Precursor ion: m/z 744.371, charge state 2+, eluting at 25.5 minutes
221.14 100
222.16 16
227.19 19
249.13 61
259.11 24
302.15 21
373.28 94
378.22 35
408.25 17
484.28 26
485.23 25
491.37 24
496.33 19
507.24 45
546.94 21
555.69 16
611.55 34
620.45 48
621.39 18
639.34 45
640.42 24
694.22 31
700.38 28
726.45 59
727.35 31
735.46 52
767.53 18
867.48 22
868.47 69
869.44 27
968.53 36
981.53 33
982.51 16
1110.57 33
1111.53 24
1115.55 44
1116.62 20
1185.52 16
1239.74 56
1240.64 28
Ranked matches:
1) TFEEITKHEPEK - very strong, 99%
Chemical formula: C66H102N16O23
Matched intensity: 76%
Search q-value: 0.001
Precursor neutral mass: 1486.727 Da
Specificity: one end was not made by the enzyme
Marked peaks: y3 = 373.28, y5 = 639.34, y6 = 767.53, y7 = 868.47, y8 = 981.53, y8^2 = 491.37, y9 = 1110.57, y9^2 = 555.69, y10 = 1239.74, y11^2 = 694.22, b2 = 249.13, b3 = 378.22, b4 = 507.24, b9 = 1115.55, y2-17 = 259.11, y4-18 = 484.28, y9-18^2 = 546.94, b8-18 = 968.53, a2 = 221.14, y10^2 or b5 = 620.45, prec-18^2 = 735.46, y5 iso1 = 640.42, y7 iso1 = 869.44, y8 iso1 = 982.51, y9 iso1 = 1111.53, b9 iso1 = 1116.62, y10 iso1 = 1240.64

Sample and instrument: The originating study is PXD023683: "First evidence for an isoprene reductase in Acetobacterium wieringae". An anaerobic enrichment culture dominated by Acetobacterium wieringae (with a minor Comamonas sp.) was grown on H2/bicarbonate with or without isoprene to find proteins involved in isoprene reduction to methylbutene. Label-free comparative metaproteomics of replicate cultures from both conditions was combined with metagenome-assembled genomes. Sample details: organism: enrichment culture (Acetobacterium wieringae and Comamonas sp.); material: cells; medium: H2/bicarbonate minimal medium; treatment: isoprene; time: 10 days. Digestion enzyme: trypsin. Run on Orbitrap Fusion Lumos, fragmented with HCD. Fragment masses are of low resolution, good to about 0.5 m/z.